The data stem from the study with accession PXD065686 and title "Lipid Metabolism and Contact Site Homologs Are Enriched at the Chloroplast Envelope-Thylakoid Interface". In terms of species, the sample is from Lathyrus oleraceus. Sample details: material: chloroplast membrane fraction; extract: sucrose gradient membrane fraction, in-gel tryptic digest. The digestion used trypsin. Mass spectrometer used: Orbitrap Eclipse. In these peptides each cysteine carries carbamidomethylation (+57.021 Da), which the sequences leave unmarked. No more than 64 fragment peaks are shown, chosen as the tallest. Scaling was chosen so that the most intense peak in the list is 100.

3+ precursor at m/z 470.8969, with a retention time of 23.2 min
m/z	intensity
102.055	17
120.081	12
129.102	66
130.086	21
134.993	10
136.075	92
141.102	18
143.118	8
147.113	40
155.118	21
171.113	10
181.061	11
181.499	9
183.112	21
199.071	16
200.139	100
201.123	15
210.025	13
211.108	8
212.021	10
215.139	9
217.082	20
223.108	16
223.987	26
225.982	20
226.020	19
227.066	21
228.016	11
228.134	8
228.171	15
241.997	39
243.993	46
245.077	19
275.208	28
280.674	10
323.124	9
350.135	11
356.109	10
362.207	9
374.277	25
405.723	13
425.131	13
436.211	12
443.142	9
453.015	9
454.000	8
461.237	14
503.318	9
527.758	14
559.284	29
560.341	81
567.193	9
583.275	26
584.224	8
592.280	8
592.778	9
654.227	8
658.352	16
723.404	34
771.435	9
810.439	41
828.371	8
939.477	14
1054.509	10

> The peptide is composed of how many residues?
It contains 12 residues.

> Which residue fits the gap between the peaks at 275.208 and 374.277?
A residue mass of 99.068, that of valine (V), matches the observed gap of 99.069.

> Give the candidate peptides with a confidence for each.
NIEDESYGEVKK
P(correct): 0.99

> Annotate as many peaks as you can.
102.06 immonium E
129.10 y1-H2O
130.09 y1-NH3
136.08 immonium Y
147.11 y1
199.07 internal ES-H2O
200.14 a2
211.11 b2-NH3
217.08 internal ES
227.07 internal ED-H2O
228.13 b2
228.17 internal VK
245.08 internal ED
275.21 y2
280.67 y5++
350.14 internal YGE
362.21 y6++
374.28 y3
405.72 y7++
461.24 y8-H2O++
503.32 y4
527.76 y9++
560.34 y5
583.28 y10-H2O++
584.22 b5-NH3
592.28 y10++
592.78 y10++ isotope
723.40 y6
810.44 y7
939.48 y8
1054.51 y9

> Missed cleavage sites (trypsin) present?
Yes; the enzyme missed 1, after K11.

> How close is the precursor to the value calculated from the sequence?
The calculated value is m/z 470.8964, and the resulting error is +1.0 ppm.

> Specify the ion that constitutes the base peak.
At m/z 200.139 the ion is a2, which denotes the first 2 residues (NI), charge 1+, minus CO.